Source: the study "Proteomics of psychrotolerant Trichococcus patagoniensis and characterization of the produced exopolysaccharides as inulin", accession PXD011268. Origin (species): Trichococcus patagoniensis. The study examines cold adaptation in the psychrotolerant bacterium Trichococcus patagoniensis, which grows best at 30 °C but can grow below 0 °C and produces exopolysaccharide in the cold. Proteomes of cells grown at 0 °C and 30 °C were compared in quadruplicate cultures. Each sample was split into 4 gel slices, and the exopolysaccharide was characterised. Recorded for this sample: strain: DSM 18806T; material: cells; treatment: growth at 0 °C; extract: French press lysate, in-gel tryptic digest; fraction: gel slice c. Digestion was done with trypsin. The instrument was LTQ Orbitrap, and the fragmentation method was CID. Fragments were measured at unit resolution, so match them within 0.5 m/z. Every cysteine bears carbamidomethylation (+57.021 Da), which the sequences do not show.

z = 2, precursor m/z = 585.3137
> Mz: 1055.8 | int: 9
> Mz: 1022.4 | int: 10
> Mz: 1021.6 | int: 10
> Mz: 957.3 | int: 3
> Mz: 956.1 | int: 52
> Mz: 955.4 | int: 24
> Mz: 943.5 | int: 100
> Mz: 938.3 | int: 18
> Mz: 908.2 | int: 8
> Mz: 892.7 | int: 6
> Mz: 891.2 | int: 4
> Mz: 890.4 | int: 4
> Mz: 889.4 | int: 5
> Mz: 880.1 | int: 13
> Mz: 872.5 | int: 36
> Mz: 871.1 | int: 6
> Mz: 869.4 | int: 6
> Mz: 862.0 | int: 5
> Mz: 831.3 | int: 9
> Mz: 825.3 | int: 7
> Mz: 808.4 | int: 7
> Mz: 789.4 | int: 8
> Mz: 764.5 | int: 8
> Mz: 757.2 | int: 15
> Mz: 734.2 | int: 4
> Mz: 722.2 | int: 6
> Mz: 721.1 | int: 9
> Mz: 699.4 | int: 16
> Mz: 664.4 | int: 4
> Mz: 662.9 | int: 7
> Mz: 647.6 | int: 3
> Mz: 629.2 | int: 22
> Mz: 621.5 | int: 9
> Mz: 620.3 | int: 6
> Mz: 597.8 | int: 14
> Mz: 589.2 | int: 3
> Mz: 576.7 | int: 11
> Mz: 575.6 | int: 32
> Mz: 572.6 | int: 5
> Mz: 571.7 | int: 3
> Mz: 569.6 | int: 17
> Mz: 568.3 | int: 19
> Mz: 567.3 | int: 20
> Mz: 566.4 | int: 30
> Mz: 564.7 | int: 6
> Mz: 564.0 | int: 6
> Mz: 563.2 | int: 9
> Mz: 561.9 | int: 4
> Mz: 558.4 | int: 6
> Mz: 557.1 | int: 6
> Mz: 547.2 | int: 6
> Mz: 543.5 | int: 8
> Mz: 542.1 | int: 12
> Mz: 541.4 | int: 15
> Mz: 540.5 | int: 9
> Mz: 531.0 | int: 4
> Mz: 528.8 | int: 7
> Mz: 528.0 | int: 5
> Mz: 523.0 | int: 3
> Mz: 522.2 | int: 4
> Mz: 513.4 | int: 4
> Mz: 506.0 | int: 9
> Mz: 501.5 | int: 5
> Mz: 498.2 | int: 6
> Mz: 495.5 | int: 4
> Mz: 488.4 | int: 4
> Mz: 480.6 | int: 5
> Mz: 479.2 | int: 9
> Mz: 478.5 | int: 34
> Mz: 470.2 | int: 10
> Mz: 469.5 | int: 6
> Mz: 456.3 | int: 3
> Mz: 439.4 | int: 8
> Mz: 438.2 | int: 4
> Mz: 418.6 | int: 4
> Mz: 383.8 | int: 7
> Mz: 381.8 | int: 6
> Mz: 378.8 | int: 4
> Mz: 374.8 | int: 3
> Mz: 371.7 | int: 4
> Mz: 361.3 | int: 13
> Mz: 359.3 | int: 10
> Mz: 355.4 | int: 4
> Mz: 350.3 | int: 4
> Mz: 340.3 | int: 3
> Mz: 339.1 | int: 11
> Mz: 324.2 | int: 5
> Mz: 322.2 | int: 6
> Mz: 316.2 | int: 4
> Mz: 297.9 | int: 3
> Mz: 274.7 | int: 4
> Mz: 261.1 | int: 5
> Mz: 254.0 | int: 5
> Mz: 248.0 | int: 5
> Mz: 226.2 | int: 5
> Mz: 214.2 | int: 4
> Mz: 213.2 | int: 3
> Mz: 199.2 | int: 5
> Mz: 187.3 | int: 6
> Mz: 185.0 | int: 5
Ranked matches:
- ILADQPEIDR [0.99]
Theoretical neutral mass: 1168.6088 Da | Precursor error: +3.5 ppm | Share of listed intensity explained: 20% | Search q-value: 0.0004 | Organism: Trichococcus patagoniensis | Stretches of unproven order: P6-R10
Peak annotations: 943.5 (y8); 872.5 (y7); 629.2 (y5); 757.2 (y6); 541.4 (b5); 620.3 (b6-H2O); 199.2 (a2)